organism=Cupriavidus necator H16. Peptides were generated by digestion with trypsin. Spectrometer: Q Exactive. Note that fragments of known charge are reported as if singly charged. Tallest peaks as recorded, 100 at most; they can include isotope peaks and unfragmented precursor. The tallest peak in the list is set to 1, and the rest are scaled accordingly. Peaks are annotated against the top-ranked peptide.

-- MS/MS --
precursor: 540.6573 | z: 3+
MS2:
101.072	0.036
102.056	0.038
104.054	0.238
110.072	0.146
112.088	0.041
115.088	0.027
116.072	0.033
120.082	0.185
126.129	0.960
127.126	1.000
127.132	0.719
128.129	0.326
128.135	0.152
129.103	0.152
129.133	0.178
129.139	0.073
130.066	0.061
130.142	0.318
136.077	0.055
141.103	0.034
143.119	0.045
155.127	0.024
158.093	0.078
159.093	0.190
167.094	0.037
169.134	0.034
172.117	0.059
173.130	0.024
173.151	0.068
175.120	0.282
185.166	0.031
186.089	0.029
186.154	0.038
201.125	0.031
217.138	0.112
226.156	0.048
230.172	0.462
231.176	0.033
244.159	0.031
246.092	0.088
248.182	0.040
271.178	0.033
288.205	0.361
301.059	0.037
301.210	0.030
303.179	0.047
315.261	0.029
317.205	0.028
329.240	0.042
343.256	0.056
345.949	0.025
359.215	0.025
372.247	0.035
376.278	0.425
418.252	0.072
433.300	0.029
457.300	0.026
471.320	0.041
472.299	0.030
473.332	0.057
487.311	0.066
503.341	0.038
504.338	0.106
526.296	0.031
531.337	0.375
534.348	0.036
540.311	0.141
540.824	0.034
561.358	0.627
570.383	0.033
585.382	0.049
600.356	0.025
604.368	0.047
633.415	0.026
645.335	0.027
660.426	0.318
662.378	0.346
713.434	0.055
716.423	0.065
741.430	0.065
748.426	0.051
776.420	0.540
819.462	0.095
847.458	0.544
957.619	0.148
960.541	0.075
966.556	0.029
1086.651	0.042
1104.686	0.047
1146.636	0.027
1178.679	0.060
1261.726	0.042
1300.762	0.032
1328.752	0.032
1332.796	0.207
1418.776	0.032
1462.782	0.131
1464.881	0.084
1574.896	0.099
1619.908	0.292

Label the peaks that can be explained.
127.126 [reporter ion] | 126.129 [reporter ion] | 127.132 [reporter ion] | 561.358 [y3] | 847.458 [b6] | 776.420 [b5] | 230.172 [tag ion] | 376.278 [y1] | 531.337 [b3] | 662.378 [b4] | 128.129 [reporter ion] | 130.142 [reporter ion] | 660.426 [y4] | 104.054 [imm. M] | 129.133 [reporter ion] | 128.135 [reporter ion] | 504.338 [y2] | 819.462 [a6] | 246.092 [internal-MN] | 158.093 [internal-NA-CO] | 960.541 [b7] | 129.139 [reporter ion] | 418.252 [b2] | 487.311 [y2-NH3] | 748.426 [a5] | 503.341 [a3] | 101.072 [imm. Q] | 231.176 [tag ion iso1] | 244.159 [y2-NH3 2+] | 186.089 [internal-NA] | 317.205 [b1]

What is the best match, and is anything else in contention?
(+229.16)-STLMNALVGQK(+229.16), probability 99%